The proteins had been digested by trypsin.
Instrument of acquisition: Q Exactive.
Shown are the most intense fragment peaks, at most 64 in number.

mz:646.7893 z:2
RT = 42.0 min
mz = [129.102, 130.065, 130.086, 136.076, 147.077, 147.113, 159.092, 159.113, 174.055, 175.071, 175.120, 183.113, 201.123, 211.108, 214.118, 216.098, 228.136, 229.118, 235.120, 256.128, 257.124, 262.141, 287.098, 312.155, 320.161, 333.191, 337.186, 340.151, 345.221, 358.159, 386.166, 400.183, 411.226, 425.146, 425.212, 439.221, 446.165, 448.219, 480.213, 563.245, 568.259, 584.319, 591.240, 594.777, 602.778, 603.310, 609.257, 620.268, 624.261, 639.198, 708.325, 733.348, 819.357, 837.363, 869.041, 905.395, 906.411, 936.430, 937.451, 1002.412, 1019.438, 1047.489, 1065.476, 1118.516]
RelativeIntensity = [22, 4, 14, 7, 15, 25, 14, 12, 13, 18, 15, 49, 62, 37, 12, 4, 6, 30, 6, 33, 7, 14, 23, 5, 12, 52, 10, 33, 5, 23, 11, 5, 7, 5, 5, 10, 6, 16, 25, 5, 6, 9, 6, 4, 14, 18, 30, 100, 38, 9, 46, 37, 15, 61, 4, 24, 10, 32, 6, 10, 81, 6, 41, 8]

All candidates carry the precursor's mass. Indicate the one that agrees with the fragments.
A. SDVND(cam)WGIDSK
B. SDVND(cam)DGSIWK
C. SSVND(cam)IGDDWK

Answer: C
Ion types: b and y; matched: 1 for A, 2 for B and 10 for C.

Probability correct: 90%
Ion assignments: y5 = 620.27; y8 = 1019.44; y2 = 333.19; y6 = 733.35; b3-H2O = 256.13; y1 = 147.11; y7 = 905.40; y1-H2O = 129.10; b2 = 175.07; y3 = 448.22; a2 = 147.08; W immonium = 159.09; y1-NH3 = 130.09; int(VND(cam)) = 386.17; y8-NH3 = 1002.41; y9 = 1118.52; y4 = 563.25; int(ND(cam)I) = 400.18